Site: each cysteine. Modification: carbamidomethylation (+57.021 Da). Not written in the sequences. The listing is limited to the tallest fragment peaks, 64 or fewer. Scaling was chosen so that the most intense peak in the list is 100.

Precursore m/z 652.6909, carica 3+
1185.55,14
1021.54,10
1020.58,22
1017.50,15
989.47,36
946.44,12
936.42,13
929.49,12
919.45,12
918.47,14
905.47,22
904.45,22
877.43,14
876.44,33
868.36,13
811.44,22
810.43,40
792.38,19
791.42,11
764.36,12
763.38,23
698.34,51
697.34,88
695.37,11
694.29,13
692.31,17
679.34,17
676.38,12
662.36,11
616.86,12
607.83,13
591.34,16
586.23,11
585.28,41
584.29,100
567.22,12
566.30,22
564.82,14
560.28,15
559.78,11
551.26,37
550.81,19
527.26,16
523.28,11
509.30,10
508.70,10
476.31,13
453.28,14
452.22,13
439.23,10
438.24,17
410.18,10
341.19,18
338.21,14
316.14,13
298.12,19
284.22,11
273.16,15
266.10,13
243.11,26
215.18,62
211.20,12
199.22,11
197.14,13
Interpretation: EILEAHKDPLIIGGEGHK
Assignment confidence: 99%
Formula: C87H142N24O27; Precursor error: +1.7 ppm; Explained intensity: 46%; Cleavages seen: 8 of 17; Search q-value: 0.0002; Observed mass: 1955.051 Da; Residues the ladder does not order: E1-I2, L3-D8, P9-L10, G14-E15, H17-K18
Fragment assignments: y6 = 584.29; y7 = 697.34; a2 = 215.18; y7 M+1 = 698.34; y6 M+1 = 585.28; y8 = 810.43; b2 = 243.11; y10 = 1020.58; y8 M+1 = 811.44; y3 = 341.19; y7-18 = 679.34; y5 = 527.26; b10-18^2 = 564.82; b3-18 = 338.21; b8-18 = 918.47; y4-18 = 452.22; b8 = 936.42; y2 = 284.22; y10 M+1 = 1021.54

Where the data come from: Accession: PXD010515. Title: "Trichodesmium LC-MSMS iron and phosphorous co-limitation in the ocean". The sample under study is from Trichodesmium erythraeum IMS101. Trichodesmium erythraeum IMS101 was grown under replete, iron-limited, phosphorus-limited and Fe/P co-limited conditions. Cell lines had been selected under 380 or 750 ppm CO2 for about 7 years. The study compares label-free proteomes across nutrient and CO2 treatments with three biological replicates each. Conditions of this sample: strain: IMS101. The protease here was trypsin. The measurements were made on Orbitrap Fusion. Fragments were measured at unit resolution, so match them within 0.5 m/z.